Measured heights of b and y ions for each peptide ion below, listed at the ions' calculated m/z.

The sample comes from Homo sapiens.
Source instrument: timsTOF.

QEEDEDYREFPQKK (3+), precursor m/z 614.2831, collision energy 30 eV
466.769; 5 <y7++> | 500.319; 44 <y4> | 548.301; 100 <y8++> | 605.814; 38 <y9++> | 727.849; 50 <y11++> | 746.247; 35 <b6> | 792.370; 54 <y12++>

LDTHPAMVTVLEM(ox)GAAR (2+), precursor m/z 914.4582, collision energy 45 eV
374.215; 84 <y4> | 467.225; 51 <b4> | 564.278; 53 <b5> | 635.315; 30 <b6> | 650.293; 72 <y6> | 763.377; 48 <y7> | 766.355; 75 <b7> | 862.445; 51 <y8>
865.424; 21 <b8> | 966.471; 100 <b9> | 1062.561; 55 <y10> | 1264.639; 47 <y12> | 1361.692; 73 <y13>

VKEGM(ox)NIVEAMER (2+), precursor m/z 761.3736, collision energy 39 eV
357.213; 23 <b3> | 414.235; 100 <b4> | 506.239; 62 <y4> | 635.282; 30 <y5> | 734.350; 35 <y6> | 788.397; 38 <b7> | 847.434; 62 <y7> | 961.477; 63 <y8>

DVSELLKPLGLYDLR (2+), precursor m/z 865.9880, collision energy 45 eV
288.203; 55 <y2> | 302.135; 75 <b3> | 431.177; 100 <b4> | 544.261; 97 <b5> | 946.536; 42 <y8> | 1074.631; 42 <y9> | 1187.715; 52 <y10>

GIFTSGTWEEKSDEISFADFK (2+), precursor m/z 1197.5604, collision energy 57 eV
318.181; 76 <b3> | 480.245; 74 <y4> | 627.314; 93 <y5> | 664.330; 42 <b7> | 714.346; 50 <y6> | 827.430; 100 <y7> | 956.472; 51 <y8>

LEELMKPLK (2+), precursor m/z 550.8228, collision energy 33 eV
243.134; 29 <b2> | 260.197; 32 <y2> | 357.250; 45 <y3> | 372.177; 67 <b3> | 485.261; 74 <b4> | 485.345; 65 <y4> | 616.301; 42 <b5> | 616.385; 32 <y5>
729.469; 25 <y6> | 841.449; 30 <b7> | 858.512; 100 <y7> | 954.533; 34 <b8> | 987.554; 25 <y8>

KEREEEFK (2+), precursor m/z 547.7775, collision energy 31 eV
294.181; 41 <y2> | 423.224; 45 <y3> | 543.289; 14 <b4> | 672.331; 89 <b5> | 801.374; 100 <b6> | 837.410; 56 <y6> | 948.442; 36 <b7> | 966.453; 41 <y7>

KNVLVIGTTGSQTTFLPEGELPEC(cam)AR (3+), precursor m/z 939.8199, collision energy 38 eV
455.298; 58 <b4> | 535.229; 43 <y4> | 554.366; 60 <b5> | 579.266; 78 <y10++> | 632.282; 41 <y5> | 667.450; 76 <b6> | 700.891; 63 <b14++> | 724.472; 58 <b7>
745.366; 44 <y6> | 774.425; 93 <b15++> | 810.390; 31 <y14++> | 825.519; 80 <b8> | 830.967; 52 <b16++> | 874.409; 44 <y7> | 917.936; 100 <y16++> | 931.430; 19 <y8>
972.525; 58 <b19++> | 1047.494; 51 <y19++> | 1060.473; 34 <y9> | 1070.620; 34 <b11> | 1076.005; 27 <y20++> | 1157.526; 42 <y10> | 1182.081; 69 <y22++> | 1270.610; 19 <y11>
1547.843; 8 <b15> | 1660.927; 35 <b16>

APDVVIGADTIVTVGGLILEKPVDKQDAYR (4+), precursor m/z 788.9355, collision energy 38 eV
383.193; 50 <b4> | 524.246; 44 <y4> | 595.345; 53 <b6> | 610.325; 82 <y10++> | 731.388; 83 <y12++> | 780.400; 52 <y6> | 787.930; 100 <y13++> | 838.430; 42 <b9>
895.427; 48 <y7> | 901.494; 86 <y16++> | 939.478; 68 <b10> | 1001.552; 78 <y18++> | 1051.086; 72 <y19++> | 1091.548; 65 <y9>

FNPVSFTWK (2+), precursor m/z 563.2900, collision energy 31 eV
434.240; 58 <y3> | 581.308; 31 <y4> | 668.340; 51 <y5> | 767.409; 100 <y6> | 864.461; 87 <y7>

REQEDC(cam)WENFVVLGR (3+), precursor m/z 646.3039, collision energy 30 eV
286.151; 47 <b2> | 345.224; 93 <y3> | 414.210; 40 <b3> | 444.293; 43 <y4> | 502.698; 100 <b7++> | 543.252; 26 <b4> | 543.361; 50 <y5> | 624.241; 52 <b9++>
658.279; 53 <b5> | 690.430; 61 <y6> | 697.775; 53 <b10++> | 804.473; 66 <y7> | 818.310; 39 <b6> | 933.515; 35 <y8> | 1004.389; 18 <b7> | 1133.432; 45 <b8>
1394.543; 31 <b10>

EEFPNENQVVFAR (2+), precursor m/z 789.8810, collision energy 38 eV
393.224; 100 <y3> | 406.161; 72 <b3> | 492.293; 98 <y4> | 591.361; 41 <y5> | 719.420; 11 <y6> | 833.463; 68 <y7> | 962.505; 25 <y8> | 1076.548; 52 <y9>
1087.469; 65 <b9> | 1173.601; 61 <y10>